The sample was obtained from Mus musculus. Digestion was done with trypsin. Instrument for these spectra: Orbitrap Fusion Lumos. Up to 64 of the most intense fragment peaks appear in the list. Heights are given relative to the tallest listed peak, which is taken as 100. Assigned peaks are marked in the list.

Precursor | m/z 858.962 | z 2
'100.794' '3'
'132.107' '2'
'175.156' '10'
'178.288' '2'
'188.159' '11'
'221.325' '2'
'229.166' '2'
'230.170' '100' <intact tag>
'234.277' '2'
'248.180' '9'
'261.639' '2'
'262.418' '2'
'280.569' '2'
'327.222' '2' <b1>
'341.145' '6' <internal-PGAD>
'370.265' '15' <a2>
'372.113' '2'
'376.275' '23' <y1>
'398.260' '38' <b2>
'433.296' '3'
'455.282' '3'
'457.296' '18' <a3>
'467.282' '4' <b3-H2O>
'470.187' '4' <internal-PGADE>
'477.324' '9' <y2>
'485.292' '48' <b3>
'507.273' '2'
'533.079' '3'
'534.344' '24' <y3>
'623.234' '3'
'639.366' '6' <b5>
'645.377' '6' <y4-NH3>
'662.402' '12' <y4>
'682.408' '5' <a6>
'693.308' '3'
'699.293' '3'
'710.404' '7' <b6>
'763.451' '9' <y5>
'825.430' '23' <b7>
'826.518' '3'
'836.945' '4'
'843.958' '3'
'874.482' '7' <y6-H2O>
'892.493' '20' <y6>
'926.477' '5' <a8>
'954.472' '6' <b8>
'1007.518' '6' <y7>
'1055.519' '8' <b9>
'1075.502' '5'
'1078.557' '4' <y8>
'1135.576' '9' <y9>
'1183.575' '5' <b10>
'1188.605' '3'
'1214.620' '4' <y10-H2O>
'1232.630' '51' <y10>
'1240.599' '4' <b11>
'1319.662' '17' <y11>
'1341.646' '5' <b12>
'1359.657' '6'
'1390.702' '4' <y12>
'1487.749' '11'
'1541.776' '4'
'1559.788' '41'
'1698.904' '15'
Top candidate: [TMT6plex]-PASPGADETQGTK[TMT6plex]
Estimated confidence: 0.99
Alternative assignments: none close
Modified residues: a TMT 6/10/11-plex tag on the N-terminus and a TMT 6/10/11-plex tag on K13
Theoretical neutral mass: 1715.9096 Da
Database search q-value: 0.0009
Protein match: Low-density lipoprotein receptor-related protein 2 (Lrp2, A2ARV4)
Protein positions: 4575-4587
Species: Mus musculus
Precursor neutral mass: 1715.909 Da
Order not shown by the fragments: none